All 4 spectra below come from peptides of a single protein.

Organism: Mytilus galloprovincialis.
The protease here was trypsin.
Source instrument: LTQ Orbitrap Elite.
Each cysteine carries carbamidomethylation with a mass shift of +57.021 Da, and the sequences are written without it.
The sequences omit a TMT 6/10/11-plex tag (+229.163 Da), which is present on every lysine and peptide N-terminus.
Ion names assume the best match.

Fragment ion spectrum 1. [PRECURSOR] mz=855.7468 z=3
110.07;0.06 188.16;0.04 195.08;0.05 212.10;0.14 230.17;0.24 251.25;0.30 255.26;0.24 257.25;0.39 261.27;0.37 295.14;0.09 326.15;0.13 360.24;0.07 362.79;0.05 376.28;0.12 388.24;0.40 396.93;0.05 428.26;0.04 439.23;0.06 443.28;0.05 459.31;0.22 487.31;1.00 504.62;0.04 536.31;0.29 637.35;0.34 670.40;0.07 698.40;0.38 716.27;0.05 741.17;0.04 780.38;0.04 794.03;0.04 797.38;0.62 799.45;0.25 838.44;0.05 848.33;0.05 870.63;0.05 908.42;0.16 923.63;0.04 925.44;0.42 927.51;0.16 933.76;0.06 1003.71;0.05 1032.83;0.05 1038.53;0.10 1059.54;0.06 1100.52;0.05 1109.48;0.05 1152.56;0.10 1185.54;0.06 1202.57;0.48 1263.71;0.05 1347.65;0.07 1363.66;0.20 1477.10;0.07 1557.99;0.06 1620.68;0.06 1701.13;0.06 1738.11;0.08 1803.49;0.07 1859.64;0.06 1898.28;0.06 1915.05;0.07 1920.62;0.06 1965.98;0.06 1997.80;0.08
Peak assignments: int(PN) (212.10), cleaved tag (230.17), int(PNN) (326.15), a2 (360.24), y1 (376.28), b2 (388.24), int(PNNL) (439.23), a3 (459.31), b3 (487.31), y2 (536.31), y3 (637.35), a5 (670.40), b5 (698.40), int(PNTQCD) (716.27), y4 (797.38), b6 (799.45), y5-17 (908.42), y5 (925.44), b7 (927.51), y6 (1038.53), y7 (1152.56), b9-17 (1185.54), b9 (1202.57), y9 (1363.66)
Match: GTVPNTQCDPNNLQCTCK (confident)

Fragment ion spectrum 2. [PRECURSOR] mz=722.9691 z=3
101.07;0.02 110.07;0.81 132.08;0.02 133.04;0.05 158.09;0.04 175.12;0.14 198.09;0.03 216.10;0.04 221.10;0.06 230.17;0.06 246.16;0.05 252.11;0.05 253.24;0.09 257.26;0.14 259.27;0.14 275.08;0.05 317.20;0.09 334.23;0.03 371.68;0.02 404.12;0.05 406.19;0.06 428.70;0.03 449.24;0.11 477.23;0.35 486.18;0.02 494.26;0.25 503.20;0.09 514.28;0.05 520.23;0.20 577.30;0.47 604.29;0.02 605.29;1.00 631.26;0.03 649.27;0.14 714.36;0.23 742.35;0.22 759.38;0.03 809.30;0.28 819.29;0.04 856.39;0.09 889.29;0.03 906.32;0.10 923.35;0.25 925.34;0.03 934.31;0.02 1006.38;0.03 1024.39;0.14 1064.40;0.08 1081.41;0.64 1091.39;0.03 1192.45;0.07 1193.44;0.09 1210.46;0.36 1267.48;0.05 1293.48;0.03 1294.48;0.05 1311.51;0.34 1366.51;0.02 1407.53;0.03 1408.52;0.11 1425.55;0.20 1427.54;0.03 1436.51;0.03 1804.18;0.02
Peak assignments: Q immonium (101.07), H immonium (110.07), C(cam) immonium (133.04), y1-17 (158.09), y1 (175.12), int(NT-18) (198.09), int(NT) (216.10), cleaved tag (230.17), y2 (246.16), int(HN) (252.11), int(NC) (275.08), b1 (317.20), b4^2 (371.68), int(NCE) (404.12), y3 (406.19), b5^2 (428.70), a2 (449.24), b2 (477.23), y4-17 (503.20), y4 (520.23), a3 (577.30), b3 (605.29), y5-18 (631.26), y5 (649.27), a4 (714.36), b4 (742.35), y6 (809.30), b5 (856.39), y7-17 (906.32), y7 (923.35), y8-18 (1006.38), y8 (1024.39), y9-17 (1064.40), y9 (1081.41), y10-18 (1192.45), y10-17 (1193.44), y10 (1210.46), y11-18 (1293.48), y11-17 (1294.48), y11 (1311.51), y12-18 (1407.53), y12-17 (1408.52), y12 (1425.55)
Match: SCQHNTEGTNCENCAR (confident)

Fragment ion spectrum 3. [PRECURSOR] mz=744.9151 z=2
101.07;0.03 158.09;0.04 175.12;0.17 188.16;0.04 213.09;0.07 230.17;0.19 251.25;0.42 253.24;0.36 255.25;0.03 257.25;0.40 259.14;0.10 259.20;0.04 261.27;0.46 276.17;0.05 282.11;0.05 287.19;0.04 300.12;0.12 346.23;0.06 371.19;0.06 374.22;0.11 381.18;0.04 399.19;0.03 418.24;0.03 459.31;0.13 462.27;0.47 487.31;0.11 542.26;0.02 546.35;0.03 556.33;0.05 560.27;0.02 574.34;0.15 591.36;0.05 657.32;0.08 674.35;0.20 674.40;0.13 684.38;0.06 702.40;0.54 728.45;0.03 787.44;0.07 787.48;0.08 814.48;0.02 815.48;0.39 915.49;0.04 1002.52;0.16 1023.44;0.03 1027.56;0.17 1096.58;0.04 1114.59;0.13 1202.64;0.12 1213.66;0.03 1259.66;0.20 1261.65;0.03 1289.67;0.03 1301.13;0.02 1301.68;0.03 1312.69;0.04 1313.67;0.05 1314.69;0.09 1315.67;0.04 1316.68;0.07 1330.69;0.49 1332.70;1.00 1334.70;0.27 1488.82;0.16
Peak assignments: Q immonium (101.07), y1-17 (158.09), y1 (175.12), int(PD) (213.09), cleaved tag (230.17), y2-17 (259.14), a1 (259.20), y2 (276.17), int(PDS-18) (282.11), b1 (287.19), int(PDS) (300.12), a2 (346.23), b2 (374.22), int(PDSV) (399.19), a3 (459.31), y4 (462.27), b3 (487.31), a4 (546.35), b4-18 (556.33), y5-17 (560.27), b4 (574.34), y6-17 (657.32), y6 (674.35), a5 (674.40), b5-18 (684.38), b5 (702.40), b6 (815.48), y8 (915.49), y9 (1002.52), b8 (1027.56), b9-18 (1096.58), b9 (1114.59), y11 (1202.64), b10 (1213.66), precursor (1488.82)
Match: GSLSQLPDSVTR (confident)

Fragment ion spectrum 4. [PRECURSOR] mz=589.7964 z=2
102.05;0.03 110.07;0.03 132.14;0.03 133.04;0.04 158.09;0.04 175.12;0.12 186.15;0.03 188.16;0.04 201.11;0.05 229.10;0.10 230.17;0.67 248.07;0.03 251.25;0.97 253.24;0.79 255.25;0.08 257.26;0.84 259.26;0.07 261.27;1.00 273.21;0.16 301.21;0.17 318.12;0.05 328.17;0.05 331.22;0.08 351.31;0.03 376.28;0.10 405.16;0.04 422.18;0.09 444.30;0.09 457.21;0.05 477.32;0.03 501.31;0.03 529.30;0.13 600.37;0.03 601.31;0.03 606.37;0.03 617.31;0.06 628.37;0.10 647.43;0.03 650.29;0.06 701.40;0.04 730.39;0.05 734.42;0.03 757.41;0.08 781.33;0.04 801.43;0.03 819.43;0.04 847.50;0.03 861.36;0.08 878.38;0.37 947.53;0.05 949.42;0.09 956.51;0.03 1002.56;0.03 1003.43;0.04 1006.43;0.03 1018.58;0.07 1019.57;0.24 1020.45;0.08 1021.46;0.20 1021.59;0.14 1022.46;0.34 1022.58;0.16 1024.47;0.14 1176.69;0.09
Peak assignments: E immonium (102.05), C(cam) immonium (133.04), y1-17 (158.09), y1 (175.12), cleaved tag (230.17), a1 (273.21), b1 (301.21), y2-17 (318.12), y3-17 (405.16), y3 (422.18), a3 (501.31), b3 (529.30), a4 (600.37), b4 (628.37), y5 (650.29), b5 (757.41), y6 (781.33), y7-17 (861.36), y7 (878.38)
Match: APMVESCR (confident)

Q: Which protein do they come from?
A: Heparan sulfate proteoglycan 2 (Perlecan) (MGAL_10B082162, A0A8B6H9R0).